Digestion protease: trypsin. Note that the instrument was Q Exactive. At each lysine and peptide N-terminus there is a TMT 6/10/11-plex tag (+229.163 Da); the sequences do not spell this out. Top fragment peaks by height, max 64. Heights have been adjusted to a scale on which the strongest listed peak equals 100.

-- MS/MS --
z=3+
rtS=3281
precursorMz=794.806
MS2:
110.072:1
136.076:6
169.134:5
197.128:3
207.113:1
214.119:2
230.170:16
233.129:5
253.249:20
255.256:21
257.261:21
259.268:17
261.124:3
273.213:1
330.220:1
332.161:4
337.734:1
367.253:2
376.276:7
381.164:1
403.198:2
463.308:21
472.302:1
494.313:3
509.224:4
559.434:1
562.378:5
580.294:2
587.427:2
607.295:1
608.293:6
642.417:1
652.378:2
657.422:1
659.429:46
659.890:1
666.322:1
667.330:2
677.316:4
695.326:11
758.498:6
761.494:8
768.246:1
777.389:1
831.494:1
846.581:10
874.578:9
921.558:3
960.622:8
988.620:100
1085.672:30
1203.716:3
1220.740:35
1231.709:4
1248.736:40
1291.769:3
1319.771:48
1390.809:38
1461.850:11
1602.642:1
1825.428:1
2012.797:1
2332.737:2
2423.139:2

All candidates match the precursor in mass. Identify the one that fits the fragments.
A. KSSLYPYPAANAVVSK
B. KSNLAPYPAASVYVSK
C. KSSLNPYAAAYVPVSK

KSSLNPYAAAYVPVSK, candidate C. Matched ions (b and y): 9 for A, 5 for B and 17 for C.

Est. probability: 99%
Fragment annotation: imm(Y) (136.076), internal-VP-CO (169.134), internal-VP (197.128), internal-AAA (214.119), cleaved tag (230.170), internal-PY-CO (233.129), internal-PY (261.124), y4++ (330.220), internal-PYA (332.161), b2++ (337.734), y1 (376.276), internal-PYAA (403.198), y2 (463.308), a1 (559.434), y3 (562.378), b1 (587.427), y4 (659.429), y5 (758.498), b3 (761.494), a4 (846.581), b4 (874.578), y6 (921.558), a5 (960.622), b5 (988.620), b6 (1085.672), a7 (1220.740), b7-NH3 (1231.709), b7 (1248.736), b8 (1319.771), b9 (1390.809), b10 (1461.850)